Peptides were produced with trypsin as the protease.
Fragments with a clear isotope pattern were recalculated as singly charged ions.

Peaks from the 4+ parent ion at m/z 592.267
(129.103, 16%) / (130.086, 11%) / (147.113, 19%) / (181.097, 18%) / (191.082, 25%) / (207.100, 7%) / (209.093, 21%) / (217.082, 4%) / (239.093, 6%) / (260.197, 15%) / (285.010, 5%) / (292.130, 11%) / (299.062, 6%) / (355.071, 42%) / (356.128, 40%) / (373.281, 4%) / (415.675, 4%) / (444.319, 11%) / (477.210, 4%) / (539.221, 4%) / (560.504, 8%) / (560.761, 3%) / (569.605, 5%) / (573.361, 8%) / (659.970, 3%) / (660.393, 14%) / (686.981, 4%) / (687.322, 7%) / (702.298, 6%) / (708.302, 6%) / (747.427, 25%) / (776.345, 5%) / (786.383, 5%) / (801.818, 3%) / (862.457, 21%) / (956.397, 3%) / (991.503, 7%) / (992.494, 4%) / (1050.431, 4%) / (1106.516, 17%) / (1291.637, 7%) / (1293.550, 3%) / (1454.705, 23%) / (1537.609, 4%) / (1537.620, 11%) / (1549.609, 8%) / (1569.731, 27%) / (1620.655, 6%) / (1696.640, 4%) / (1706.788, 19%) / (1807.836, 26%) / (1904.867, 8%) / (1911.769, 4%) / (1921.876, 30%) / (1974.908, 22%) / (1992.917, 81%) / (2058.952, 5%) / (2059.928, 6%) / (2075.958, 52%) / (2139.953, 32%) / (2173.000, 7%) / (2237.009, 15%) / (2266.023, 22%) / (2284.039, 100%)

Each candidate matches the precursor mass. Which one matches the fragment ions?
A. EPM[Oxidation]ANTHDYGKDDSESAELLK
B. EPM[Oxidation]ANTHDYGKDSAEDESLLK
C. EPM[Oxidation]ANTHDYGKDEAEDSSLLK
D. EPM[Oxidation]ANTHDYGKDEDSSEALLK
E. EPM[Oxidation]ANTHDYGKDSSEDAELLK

D fits best. Matches (b and y ions) = 17 for A, 15 for B, 16 for C, 20 for D and 17 for E.

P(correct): 99%
Interpreted peaks: 147.113 (y1), 260.197 (y2), 373.281 (y3), 444.319 (y4), 573.361 (y5), 660.393 (y6), 747.427 (y7), 862.457 (y8), 991.503 (y9), 1106.516 (y10), 1291.637 (y12), 1454.705 (y13), 1569.731 (y14), 1706.788 (y15), 569.605 (y15^3), 1807.836 (y16), 1921.876 (y17), 1992.917 (y18), 2139.953 (y19), 2237.009 (y20), 129.103 (y1-18), 130.086 (y1-17), 1904.867 (y17-17), 1974.908 (y18-18), 2075.958 (y19-64), 2173.000 (y20-64), 209.093 (b2-18), 356.128 (b3-18), 217.082 (internal SE)